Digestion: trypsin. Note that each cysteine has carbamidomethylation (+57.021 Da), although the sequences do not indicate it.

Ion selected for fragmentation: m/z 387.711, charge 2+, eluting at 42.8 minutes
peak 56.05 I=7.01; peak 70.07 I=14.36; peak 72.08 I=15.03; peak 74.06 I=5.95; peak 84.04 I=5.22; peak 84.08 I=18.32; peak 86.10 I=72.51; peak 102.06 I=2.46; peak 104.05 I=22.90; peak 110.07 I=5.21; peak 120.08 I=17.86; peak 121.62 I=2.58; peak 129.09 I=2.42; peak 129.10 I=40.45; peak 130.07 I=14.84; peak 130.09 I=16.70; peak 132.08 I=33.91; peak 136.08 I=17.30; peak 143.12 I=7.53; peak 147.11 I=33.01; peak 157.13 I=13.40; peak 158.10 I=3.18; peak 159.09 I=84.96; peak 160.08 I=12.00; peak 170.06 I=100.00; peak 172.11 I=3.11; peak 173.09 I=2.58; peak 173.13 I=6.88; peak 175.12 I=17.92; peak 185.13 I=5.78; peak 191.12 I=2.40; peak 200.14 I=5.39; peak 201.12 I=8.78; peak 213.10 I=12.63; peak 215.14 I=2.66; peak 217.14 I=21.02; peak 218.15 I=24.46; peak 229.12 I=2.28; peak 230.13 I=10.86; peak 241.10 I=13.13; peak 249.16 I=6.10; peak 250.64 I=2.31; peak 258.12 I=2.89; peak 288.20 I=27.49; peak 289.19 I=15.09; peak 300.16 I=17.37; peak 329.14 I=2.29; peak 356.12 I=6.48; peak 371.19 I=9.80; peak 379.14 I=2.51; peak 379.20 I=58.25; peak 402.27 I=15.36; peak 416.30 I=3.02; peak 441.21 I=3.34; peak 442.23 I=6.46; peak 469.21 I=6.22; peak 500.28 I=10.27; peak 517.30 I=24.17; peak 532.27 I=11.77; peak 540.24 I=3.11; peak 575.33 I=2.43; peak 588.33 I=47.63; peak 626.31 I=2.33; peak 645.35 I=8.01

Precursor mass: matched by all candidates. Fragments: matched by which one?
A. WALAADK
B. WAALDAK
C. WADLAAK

C, which is WADLAAK.

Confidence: 0.99
Fragment matches: 84.08 imm K-NH3 | 86.10 imm L/I | 129.10 y1-H2O | 130.09 y1-NH3 | 147.11 y1 | 157.13 int LA-CO | 159.09 imm W | 185.13 int LA | 200.14 y2-H2O | 201.12 y2-NH3 | 218.15 y2 | 229.12 int DL | 230.13 a2 | 258.12 b2 | 289.19 y3 | 300.16 int ADL | 371.19 int ADLA | 379.20 parent-NH3²⁺ | 402.27 y4 | 517.30 y5 | 588.33 y6